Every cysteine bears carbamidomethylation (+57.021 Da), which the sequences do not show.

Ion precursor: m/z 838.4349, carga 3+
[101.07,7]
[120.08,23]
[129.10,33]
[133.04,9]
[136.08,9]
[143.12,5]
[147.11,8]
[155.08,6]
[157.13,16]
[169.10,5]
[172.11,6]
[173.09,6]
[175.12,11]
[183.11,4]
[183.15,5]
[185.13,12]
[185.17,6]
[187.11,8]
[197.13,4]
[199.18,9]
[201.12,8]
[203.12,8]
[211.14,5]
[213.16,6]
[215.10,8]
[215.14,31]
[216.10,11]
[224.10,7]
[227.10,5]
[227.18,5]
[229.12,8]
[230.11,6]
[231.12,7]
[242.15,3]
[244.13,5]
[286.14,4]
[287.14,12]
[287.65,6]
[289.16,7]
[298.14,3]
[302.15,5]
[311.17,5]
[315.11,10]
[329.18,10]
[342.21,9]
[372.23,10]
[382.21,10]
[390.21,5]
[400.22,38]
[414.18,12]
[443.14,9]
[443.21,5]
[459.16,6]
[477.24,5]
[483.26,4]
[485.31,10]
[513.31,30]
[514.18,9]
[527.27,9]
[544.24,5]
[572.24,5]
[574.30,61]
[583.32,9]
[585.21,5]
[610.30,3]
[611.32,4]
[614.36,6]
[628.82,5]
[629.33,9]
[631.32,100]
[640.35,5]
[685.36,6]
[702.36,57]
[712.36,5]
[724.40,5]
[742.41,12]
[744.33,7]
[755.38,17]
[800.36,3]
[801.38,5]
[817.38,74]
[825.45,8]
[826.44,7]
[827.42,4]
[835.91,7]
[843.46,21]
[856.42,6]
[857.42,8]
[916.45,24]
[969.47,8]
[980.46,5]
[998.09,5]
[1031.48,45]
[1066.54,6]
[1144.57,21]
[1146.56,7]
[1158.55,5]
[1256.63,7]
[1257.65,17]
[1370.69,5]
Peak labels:
mz,ion
631.32,y6+
817.38,y8+
574.30,y5+
702.36,y7+
1031.48,y10+
400.22,b5+
215.14,int IT
513.31,b6+
916.45,y9+
843.46,b9+
1144.57,y11+
1257.65,y12+
157.13,a2+
414.18,int PGCV
185.13,b2+
742.41,b8+
216.10,int TN
175.12,y1+
485.31,a6+
382.21,b5-H2O+
372.23,a5+
315.11,int PGC
329.18,b4+
629.33,y12++
527.27,int PGCVL
133.04,imm C(cam)
342.21,int LLD
199.18,int LL-CO
229.12,int LD
201.12,int IS
187.11,int DV-CO
825.45,b9-H2O+
215.10,int DV
289.16,y2+
835.91,y16++
1256.63,b13+
826.44,b9-NH3+
101.07,imm Q
185.17,int VL-CO
213.16,int VL
287.65,y5++
230.11,int TQ
614.36,b7+
155.08,int PG
390.21,y3+
724.40,b8-H2O+
477.24,y4+
640.35,int PGCVLL
227.18,int LL
311.17,b4-H2O+
197.13,int IT-H2O
183.11,int IS-H2O
286.14,int VDA
242.15,int GAI
800.36,y8-NH3+
Peptide matches:
* AISGAITQTPGCVLLDVDAGPSTNR 99%
Theoretical neutral mass: 2512.2592 Da | Mass error: +9.4 ppm | Share of listed intensity explained: 72% | Species: Homo sapiens | Residues the ladder does not order: A1-I2, S3-G4, P10-V13

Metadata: The biological source of the sample is Homo sapiens. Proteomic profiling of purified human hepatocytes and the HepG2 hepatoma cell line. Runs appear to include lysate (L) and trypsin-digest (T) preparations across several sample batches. Sample details: method: Q Exactive, LC-MS/MS. The experiment used HCD for fragmentation.